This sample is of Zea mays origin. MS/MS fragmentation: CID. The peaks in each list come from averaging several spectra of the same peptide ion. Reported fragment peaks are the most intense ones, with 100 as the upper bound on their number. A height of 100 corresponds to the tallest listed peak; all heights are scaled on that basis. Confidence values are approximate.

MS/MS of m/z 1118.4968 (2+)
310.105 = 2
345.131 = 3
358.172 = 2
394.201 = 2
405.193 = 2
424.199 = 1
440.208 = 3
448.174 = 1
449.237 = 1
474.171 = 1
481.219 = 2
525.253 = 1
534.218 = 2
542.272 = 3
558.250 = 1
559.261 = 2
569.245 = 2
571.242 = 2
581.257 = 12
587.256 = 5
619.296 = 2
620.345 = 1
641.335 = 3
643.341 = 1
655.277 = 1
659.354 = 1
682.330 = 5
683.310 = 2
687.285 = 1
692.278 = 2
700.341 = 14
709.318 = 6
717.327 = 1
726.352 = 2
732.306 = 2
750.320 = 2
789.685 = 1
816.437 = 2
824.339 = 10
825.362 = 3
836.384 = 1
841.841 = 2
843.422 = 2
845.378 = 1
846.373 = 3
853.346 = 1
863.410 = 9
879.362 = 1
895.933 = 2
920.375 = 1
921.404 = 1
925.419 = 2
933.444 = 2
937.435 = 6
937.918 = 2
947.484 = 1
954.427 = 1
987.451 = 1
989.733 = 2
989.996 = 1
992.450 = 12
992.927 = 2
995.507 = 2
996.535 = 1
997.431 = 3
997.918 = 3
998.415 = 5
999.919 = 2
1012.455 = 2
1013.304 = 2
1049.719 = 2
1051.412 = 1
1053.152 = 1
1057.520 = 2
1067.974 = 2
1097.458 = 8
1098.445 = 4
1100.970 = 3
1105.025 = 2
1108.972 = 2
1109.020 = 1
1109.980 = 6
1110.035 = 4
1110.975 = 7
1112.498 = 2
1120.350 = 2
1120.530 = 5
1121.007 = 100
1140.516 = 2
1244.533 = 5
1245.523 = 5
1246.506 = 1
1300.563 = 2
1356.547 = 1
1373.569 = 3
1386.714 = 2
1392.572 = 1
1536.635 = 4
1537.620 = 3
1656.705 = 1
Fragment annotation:
y5	581.257
y6 +Q	709.318
y7 +D	824.339
y8 +L	937.435
y9 +C(+57.02)	1097.458
y10 +F	1244.533
y11 +E	1373.569
y11(2+)	687.285
y12 +Y	1536.635
y13(2+) +L	825.362
y16(2+) +SQE	997.431
b5	587.256
b6 +L	700.341
b7 +Y	863.410
b8 +E	992.450
y6-NH3	692.278
y11-NH3	1356.547
b4-H2O	440.208
b5-H2O	569.245
b6-H2O	682.330
b6-NH3	683.310
b7-H2O	845.378
b7-NH3	846.373
a5	559.261
prec-NH3(2+)	1109.980
y16(2+) iso1	997.918
y16(2+) iso2	998.415
y9 iso1	1098.445
y10 iso1	1245.523
y10 iso2	1246.506
y12 iso1	1537.620
Plausible peptides: {"EISQELYEFC(+57.02)LDQGYADR": "very high"}
Modifications: carbamidomethylation on C10; Intensity explained: 40%; Bond coverage: 10 of 17